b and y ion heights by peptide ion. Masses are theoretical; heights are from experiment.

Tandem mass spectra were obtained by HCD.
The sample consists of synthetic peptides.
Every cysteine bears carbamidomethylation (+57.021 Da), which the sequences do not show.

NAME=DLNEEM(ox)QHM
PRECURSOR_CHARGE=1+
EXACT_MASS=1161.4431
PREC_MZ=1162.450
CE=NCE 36
# mass  Int.  Ion
229.118  9  b_2
287.117  100  y_2
343.161  18  b_3
415.176  17  y_3
472.204  23  b_4
562.211  18  y_4
601.246  23  b_5
691.254  9  y_5
748.282  7  b_6
820.296  3  y_6
876.340  3  b_7
934.339  2  y_7
1013.399  13  b_8
1047.423  4  y_8
//

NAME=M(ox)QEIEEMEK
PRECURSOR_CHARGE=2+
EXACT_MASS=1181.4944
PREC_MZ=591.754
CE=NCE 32
# mass  Int.  Ion
147.113  37  y_1
276.101  58  b_2
276.155  27  y_2
389.686  3  y_6²⁺
405.144  48  b_3
407.196  46  y_3
518.228  21  b_4
536.238  42  y_4
647.271  26  b_5
665.281  76  y_5
776.313  4  b_6
778.365  100  y_6
907.408  98  y_7
1035.466  17  y_8
//

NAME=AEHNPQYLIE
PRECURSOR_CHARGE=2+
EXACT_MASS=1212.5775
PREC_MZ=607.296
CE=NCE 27
# mass  Int.  Ion
148.060  20  y_1
261.145  47  y_2
338.146  2  b_3
339.154  4  b_6²⁺
374.229  3  y_3
420.685  30  b_7²⁺
452.189  16  b_4
477.227  43  b_8²⁺
533.769  6  b_9²⁺
677.300  17  b_6
762.403  2  y_6
840.363  44  b_7
953.448  100  b_8
1066.532  14  b_9
//

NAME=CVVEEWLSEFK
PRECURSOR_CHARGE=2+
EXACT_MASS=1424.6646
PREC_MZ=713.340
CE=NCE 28
# mass  Int.  Ion
147.113  12  y_1
260.106  68  b_2
294.181  10  y_2
359.175  20  b_3
405.213  2  y_6²⁺
423.224  4  y_3
488.217  6  b_4
510.256  20  y_4
583.790  2  y_9²⁺
617.260  5  b_5
623.340  12  y_5
803.339  2  b_6
809.419  21  y_6
916.423  3  b_7
938.462  26  y_7
1067.504  54  y_8
1166.573  100  y_9
1265.641  4  y_10
//

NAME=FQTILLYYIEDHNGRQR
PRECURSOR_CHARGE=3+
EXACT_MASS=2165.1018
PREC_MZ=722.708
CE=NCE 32
# mass  Int.  Ion
175.119  8  y_1
276.134  31  b_2
303.178  3  y_2
377.182  9  b_3
384.205  25  y_6²⁺
441.718  4  y_7²⁺
490.266  2  b_4
506.239  2  y_8²⁺
562.781  5  y_9²⁺
603.350  7  b_5
630.343  3  y_5
644.313  14  y_10²⁺
725.845  33  y_11²⁺
767.402  21  y_6
782.387  41  y_12²⁺
838.929  56  y_13²⁺
882.429  2  y_7
895.471  32  y_14²⁺
945.995  100  y_15²⁺
1010.024  4  y_16²⁺
1011.471  1  y_8
1124.556  2  y_9
//

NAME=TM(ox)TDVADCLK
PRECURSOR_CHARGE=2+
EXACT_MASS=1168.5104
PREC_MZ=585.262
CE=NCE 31
# mass  Int.  Ion
147.113  8  y_1
249.090  42  b_2
260.197  4  y_2
350.138  7  b_3
420.228  17  y_3
465.165  5  b_4
534.739  2  y_9²⁺
535.254  19  y_4
606.292  36  y_5
705.360  32  y_6
820.387  33  y_7
921.435  100  y_8
//

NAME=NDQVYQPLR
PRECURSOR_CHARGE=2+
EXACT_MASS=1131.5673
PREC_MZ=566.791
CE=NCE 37
# mass  Int.  Ion
175.119  23  y_1
230.077  21  b_2
288.203  3  y_2
358.136  41  b_3
385.256  52  y_3
457.204  5  b_4
513.314  21  y_4
676.378  100  y_5
775.446  46  y_6
903.505  19  y_7
1018.532  3  y_8
//

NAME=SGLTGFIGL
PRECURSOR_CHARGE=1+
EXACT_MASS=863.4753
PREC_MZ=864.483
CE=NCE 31
# mass  Int.  Ion
189.123  20  y_2
258.145  59  b_3
359.193  46  b_4
416.214  26  b_5
563.282  100  b_6
676.366  92  b_7
//

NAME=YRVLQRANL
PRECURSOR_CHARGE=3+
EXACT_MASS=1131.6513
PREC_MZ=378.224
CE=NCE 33
# mass  Int.  Ion
132.102  15  y_1
320.172  45  b_2
330.695  1  b_5²⁺
408.746  50  b_6²⁺
419.240  30  b_3
444.264  14  b_7²⁺
473.283  10  y_4
501.286  100  b_8²⁺
532.324  17  b_4
601.342  17  y_5
660.383  11  b_5
714.426  2  y_6
//

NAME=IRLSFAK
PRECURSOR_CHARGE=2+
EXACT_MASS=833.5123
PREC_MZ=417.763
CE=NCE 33
# mass  Int.  Ion
147.113  90  y_1
218.150  24  y_2
270.192  12  b_2
470.309  46  b_4
565.334  8  y_5
617.377  100  b_5
688.414  66  b_6
//

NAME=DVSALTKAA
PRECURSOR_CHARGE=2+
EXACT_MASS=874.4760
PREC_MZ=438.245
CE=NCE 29
# mass  Int.  Ion
161.092  12  y_2
215.103  100  b_2
252.163  5  y_5²⁺
287.682  2  y_6²⁺
289.187  39  y_3
302.135  19  b_3
331.198  7  y_7²⁺
358.203  1  b_7²⁺
390.235  45  y_4
486.256  3  b_5
503.319  43  y_5
574.356  22  y_6
587.304  3  b_6
661.388  93  y_7
786.436  3  b_8
//

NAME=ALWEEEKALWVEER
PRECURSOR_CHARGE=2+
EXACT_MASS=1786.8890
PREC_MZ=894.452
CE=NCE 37
# mass  Int.  Ion
175.119  69  y_1
185.128  21  b_2
304.162  43  y_2
371.208  23  b_3
433.204  23  y_3
500.250  16  b_4
532.273  29  y_4
718.352  41  y_5
831.436  59  y_6
902.473  100  y_7
1030.568  49  y_8
1159.611  46  y_9
1288.653  45  y_10
1417.696  36  y_11
1603.775  19  y_12
//